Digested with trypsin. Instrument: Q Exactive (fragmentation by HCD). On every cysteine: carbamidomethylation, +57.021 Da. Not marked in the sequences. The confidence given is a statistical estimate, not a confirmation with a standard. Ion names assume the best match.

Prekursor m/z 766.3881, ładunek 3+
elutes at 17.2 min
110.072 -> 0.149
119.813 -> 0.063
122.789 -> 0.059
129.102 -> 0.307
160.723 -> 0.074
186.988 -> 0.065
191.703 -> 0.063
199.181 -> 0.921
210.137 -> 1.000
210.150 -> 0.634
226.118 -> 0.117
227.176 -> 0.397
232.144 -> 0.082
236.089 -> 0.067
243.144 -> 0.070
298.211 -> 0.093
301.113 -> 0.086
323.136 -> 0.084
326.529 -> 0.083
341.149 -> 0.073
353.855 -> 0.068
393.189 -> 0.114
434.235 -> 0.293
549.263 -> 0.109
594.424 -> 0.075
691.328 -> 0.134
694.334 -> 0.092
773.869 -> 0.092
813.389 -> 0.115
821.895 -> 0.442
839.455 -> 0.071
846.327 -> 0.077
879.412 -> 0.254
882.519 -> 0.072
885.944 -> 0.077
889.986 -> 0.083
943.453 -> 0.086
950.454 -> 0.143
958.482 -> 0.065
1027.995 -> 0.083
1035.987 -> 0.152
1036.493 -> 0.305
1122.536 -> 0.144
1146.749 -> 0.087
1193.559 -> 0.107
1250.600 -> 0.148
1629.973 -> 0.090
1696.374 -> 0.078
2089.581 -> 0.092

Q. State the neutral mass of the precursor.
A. Take the m/z, subtract 1.00728, multiply what remains by 3, and you get 2296.142 Da.

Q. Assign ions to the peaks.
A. y4 434.235 | y5 549.263 | y8 879.412 | y9 950.454 | y11 1122.536 | y12 1193.559 | y13 1250.600 | y14 2+ 694.334 | y17 2+ 821.895 | y18 2+ 885.944 | y21 2+ 1035.987 | b2 227.176 | b3 298.211 | b8 839.455 | y17-NH3 2+ 813.389 | a2 199.181 | internal NK 243.144 | internal ADN 301.113 | internal PSAH 393.189 | immonium H 110.072 | y21 2+ isotope 1036.493

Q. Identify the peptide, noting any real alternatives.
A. LIADNKPSAHGATAASKDDATSR
Estimated confidence: near certain, 99%
Not ruled out: none